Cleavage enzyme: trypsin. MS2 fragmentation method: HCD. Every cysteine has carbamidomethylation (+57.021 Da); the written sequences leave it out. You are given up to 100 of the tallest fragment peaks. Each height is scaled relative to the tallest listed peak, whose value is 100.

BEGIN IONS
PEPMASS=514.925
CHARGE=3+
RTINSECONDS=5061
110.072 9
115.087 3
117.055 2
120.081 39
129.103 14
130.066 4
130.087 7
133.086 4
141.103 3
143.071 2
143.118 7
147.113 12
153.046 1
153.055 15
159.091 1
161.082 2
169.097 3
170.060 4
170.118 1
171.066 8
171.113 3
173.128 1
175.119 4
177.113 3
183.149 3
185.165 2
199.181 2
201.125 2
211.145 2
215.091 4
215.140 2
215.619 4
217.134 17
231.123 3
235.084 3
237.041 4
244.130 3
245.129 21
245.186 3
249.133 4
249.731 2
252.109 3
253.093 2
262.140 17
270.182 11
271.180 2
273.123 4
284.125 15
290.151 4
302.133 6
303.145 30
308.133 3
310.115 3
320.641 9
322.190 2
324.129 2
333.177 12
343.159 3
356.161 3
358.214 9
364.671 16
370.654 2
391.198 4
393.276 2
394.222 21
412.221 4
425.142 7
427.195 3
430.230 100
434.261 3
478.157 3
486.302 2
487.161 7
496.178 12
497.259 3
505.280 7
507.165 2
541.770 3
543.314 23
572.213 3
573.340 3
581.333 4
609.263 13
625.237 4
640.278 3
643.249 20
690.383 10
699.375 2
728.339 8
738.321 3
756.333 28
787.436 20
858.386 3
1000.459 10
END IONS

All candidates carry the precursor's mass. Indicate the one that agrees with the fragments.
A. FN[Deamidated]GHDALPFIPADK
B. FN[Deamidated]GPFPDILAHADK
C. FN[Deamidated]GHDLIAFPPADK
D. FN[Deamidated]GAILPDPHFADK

A, that is, FN[Deamidated]GHDALPFIPADK. The number of matched b and y ions is 14 for A, 3 for B, 6 for C and 3 for D.

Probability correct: 99%
Peak identities:
* 110.072 = imm H
* 120.081 = imm F
* 129.103 = y1-H2O
* 130.087 = y1-NH3
* 141.103 = internal PA-CO
* 147.113 = y1
* 169.097 = internal PA
* 183.149 = internal LP-CO
* 211.145 = internal LP
* 215.619 = y4++
* 217.134 = internal PF-CO
* 244.130 = y2-H2O
* 245.129 = internal PF
* 253.093 = internal HD
* 262.140 = y2
* 284.125 = internal PAD
* 310.115 = internal N[Deamidated]GH
* 324.129 = internal HDA
* 333.177 = y3
* 358.214 = internal LPF
* 394.222 = y7++
* 412.221 = y4-H2O
* 425.142 = internal N[Deamidated]GHD
* 427.195 = b8++
* 430.230 = y4
* 543.314 = y5
* 572.213 = b5
* 625.237 = b6-H2O
* 643.249 = b6
* 690.383 = y6
* 728.339 = a7
* 738.321 = b7-H2O
* 756.333 = b7
* 787.436 = y7
* 1000.459 = b9